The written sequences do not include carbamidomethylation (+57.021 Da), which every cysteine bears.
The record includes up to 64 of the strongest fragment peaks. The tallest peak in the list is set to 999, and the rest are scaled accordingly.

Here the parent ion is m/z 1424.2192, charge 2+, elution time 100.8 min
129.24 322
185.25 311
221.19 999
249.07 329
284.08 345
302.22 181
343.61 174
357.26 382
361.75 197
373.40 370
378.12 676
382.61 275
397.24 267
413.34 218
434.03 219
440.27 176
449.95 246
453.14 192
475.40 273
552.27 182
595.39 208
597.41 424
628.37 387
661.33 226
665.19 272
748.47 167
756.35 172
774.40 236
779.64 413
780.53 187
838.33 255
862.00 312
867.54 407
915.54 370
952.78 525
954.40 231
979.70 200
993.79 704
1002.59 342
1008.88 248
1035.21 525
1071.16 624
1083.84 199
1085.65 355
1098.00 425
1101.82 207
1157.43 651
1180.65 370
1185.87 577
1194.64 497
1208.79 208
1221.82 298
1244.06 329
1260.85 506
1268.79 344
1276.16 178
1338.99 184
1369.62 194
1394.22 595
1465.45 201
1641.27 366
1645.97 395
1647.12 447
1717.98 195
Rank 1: TFELPEGEVTVFETGEGGPAAEVQLLK, probability 90%
Mods: none
Formula: C128H199N29O44
Share of listed intensity explained: 24%
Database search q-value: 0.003
Observed mass: 2846.424 Da
Residues the ladder does not order: T1-F2, L4-G7, E8-V9, T10-V11, F12-E13, G15-Q24, L25-K27
Peak identities: 129.24 is y1-H2O, 221.19 is a2, 249.07 is b2, 373.40 is y3, 378.12 is b3, 756.35 is b7-H2O, 774.40 is b7, 1002.59 is b9, 1085.65 is b10-H2O, 1268.79 is y13, 1369.62 is y14, 1645.97 is y16, 1647.12 is y16 isotope

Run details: Species: Methylorubrum extorquens PA1. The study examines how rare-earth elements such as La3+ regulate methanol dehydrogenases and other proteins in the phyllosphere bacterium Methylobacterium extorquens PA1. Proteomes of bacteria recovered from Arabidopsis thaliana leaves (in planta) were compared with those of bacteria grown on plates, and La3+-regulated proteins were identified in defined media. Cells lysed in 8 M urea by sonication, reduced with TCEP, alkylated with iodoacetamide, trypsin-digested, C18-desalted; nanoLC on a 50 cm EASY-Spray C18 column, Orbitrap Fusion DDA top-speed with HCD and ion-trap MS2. Sample conditions: strain: PA1; material: bacterial cells. Protease: trypsin. Instrument: Orbitrap Fusion (fragmentation by HCD). Fragment masses are of low resolution, good to about 0.5 m/z.